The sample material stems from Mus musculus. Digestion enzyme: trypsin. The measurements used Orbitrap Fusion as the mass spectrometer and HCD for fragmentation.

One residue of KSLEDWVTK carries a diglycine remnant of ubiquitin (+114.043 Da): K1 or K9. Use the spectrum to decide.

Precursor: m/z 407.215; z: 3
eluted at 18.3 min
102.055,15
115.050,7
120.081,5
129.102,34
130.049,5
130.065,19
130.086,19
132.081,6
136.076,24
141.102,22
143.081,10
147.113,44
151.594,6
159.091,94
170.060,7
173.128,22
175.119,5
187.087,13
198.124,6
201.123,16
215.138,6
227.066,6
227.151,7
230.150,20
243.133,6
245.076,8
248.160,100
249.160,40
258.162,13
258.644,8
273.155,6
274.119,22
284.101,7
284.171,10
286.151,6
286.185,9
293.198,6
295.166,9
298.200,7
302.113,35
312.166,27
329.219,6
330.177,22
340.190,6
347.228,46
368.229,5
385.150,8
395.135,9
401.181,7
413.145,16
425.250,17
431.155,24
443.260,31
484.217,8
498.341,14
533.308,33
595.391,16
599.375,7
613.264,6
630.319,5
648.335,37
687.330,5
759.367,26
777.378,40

K1, not K9, is consistent with y1 at 147.113, y2 at 248.160 and y3 at 347.228. The peptide is K(gg)SLEDWVTK; the site is K1.

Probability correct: 99%
Assignments: 147.113 y1; 248.160 y2; 347.228 y3; 533.308 y4; 648.335 y5; 777.378 y6; 330.177 b2; 443.260 b3; 687.330 b5; 129.102 y1-H2O; 130.086 y1-NH3; 230.150 y2-H2O; 329.219 y3-H2O; 258.644 y4-NH3^2; 630.319 y5-H2O; 759.367 y6-H2O; 312.166 b2-H2O; 425.250 b3-H2O; 173.128 internal SL-CO; 201.123 internal SL; 215.138 internal LE-CO; 227.066 internal ED-H2O; 243.133 internal LE; 245.076 internal ED; 274.119 internal DW-CO; 302.113 internal DW; 401.181 internal DWV; 413.145 internal EDW-H2O; 431.155 internal EDW; 102.055 immonium E; 159.091 immonium W